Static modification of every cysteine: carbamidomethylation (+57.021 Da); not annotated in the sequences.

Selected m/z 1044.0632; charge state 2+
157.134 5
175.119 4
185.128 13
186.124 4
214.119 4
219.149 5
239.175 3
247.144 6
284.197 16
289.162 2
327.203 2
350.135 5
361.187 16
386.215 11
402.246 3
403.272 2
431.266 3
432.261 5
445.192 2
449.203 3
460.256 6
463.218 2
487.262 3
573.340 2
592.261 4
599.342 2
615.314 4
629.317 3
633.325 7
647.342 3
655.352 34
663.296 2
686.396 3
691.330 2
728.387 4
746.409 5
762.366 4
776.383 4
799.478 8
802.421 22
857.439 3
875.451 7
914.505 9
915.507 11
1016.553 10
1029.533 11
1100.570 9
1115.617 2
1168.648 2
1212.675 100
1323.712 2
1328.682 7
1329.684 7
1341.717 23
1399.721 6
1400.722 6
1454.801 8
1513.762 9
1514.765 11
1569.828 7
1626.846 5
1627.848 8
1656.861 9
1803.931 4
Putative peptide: ALVFSDLEPVTIFPATPNR - confident
Elemental formula: C97H151N23O28
Calculated mass: 2086.1099 Da
Mass error: +0.9 ppm
Order taken from the database: A1-L2, P14-A15
Interpreted peaks: a2 = 157.134; y1 = 175.119; b2 = 185.128; VF-CO internal = 219.149; VF internal = 247.144; b3 = 284.197; y2 = 289.162; FSD internal = 350.135; y3 = 386.215; a4 = 403.272; b4 = 431.266; SDLE internal = 445.192; VFSD internal = 449.203; FSDL internal = 463.218; y4 = 487.262; b6-H2O = 615.314; b6 = 633.325; y6 = 655.352; b7 = 746.409; y7 = 802.421; b8-H2O = 857.439; b8 = 875.451; y8 = 915.507; y9 = 1016.553; y10 = 1115.617; y11 = 1212.675; y12-H2O = 1323.712; y12 = 1341.717; y13 = 1454.801; y14 = 1569.828; y15 = 1656.861; y16 = 1803.931

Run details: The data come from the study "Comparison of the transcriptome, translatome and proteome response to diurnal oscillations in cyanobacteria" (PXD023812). Organism: Synechocystis sp. PCC 6803 substr. GT-I. Sample conditions: strain: PCC 6803 substrain GT-I; material: cells; medium: BG-11; setting: turbidostat photobioreactor, artificial day-night light regime, 7% CO2. Proteins were proteolysed with trypsin. Instrument and fragmentation method: Q Exactive HF, HCD.